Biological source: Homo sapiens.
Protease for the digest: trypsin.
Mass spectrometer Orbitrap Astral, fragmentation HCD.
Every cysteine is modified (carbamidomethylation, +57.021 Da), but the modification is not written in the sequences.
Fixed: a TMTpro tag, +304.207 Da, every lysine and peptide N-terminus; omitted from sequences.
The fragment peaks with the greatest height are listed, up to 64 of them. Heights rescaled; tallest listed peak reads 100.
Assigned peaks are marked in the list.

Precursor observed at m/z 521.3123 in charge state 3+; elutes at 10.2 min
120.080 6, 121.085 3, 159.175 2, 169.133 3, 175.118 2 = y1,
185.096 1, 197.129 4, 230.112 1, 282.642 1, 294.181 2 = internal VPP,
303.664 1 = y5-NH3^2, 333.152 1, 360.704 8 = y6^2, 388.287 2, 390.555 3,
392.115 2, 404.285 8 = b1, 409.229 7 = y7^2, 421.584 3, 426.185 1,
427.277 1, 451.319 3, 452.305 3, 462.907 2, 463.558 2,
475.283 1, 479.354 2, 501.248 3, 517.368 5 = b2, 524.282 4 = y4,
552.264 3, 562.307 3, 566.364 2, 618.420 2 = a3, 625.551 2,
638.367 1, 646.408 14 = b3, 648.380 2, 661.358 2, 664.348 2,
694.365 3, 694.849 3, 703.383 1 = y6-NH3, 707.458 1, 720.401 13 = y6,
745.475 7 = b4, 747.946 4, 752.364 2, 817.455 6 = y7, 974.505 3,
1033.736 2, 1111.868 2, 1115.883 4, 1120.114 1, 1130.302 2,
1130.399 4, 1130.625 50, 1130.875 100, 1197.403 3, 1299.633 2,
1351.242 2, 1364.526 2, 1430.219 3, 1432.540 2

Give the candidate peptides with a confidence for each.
{"VLEVPPVVYSR": "firm, 99%"}

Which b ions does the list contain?
b1, b2, b3 and b4.

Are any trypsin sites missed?
The peptide contains none.

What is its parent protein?
Cytosolic acyl coenzyme A thioester hydrolase (ACOT7, O00154), residues 173 to 183.

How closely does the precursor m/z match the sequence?
Using the theoretical m/z of 521.3139, one obtains an error of -3.2 ppm.